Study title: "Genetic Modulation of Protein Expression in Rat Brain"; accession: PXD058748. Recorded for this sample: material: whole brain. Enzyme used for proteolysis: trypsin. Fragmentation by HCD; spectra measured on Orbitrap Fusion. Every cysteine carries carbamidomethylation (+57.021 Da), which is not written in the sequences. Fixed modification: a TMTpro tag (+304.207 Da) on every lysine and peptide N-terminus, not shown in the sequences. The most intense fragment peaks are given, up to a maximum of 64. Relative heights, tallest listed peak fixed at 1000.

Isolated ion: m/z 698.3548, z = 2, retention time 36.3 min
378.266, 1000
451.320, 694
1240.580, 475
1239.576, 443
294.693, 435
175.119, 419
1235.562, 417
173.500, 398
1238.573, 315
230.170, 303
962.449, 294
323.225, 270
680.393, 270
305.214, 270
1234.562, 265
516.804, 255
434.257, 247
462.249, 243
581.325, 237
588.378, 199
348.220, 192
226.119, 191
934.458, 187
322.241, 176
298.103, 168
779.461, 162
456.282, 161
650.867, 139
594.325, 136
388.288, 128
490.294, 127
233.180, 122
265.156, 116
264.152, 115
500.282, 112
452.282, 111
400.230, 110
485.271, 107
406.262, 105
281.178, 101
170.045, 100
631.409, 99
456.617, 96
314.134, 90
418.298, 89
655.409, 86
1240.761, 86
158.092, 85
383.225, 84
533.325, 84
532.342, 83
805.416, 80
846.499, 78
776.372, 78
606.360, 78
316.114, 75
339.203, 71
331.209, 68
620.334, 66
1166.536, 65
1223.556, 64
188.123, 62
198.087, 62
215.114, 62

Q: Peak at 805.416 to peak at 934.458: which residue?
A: The gap equals 129.042 and corresponds to glutamate (E), which has a residue mass of 129.043.

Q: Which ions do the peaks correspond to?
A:
175.119  y1
331.209  y3
462.249  y4
776.372  y7
962.449  y8
434.257  b1
620.334  b2
805.416  b4
934.458  b5
158.092  y1-17
215.114  y2-17
406.262  a1
305.214  whole tag

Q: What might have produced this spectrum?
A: EWGQEMVGR
Confidence: near certain, 99%
Could also be: n/a